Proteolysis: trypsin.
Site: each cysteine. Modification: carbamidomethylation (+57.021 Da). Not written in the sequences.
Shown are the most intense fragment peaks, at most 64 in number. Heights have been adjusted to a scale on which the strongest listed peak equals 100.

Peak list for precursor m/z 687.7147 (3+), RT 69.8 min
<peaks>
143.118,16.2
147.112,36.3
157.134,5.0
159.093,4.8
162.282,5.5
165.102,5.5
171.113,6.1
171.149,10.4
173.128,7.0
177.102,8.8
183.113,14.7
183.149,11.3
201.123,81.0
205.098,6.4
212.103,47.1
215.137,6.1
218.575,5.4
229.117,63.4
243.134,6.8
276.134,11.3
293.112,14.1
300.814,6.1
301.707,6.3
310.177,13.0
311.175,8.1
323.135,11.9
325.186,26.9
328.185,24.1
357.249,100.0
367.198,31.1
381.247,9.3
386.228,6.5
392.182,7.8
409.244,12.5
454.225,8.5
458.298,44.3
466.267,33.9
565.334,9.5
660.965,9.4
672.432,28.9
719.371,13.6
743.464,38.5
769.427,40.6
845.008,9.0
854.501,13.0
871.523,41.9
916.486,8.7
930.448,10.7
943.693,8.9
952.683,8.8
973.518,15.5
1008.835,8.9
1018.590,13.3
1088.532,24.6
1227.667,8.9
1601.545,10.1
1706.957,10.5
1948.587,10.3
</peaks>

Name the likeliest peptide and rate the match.
1. EVVVYEPNLFQATITPLK, probability 0.99

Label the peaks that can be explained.
147.112 -> y1+, 201.123 -> a2+, 212.103 -> internal-PN, 215.137 -> internal-TI, 229.117 -> b2+, 276.134 -> internal-FQ, 293.112 -> internal-YE, 310.177 -> b3-H2O+, 325.186 -> internal-PNL, 328.185 -> b3+, 357.249 -> y3+, 392.182 -> internal-VYE, 409.244 -> b4-H2O+, 454.225 -> internal-EPNL, 458.298 -> y4+, 672.432 -> y6+, 743.464 -> y7+, 854.501 -> y8-NH3+, 871.523 -> y8+, 930.448 -> b8+, 1018.590 -> y9+

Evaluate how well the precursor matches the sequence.
The calculated value is m/z 687.7137, and the resulting error is +1.4 ppm.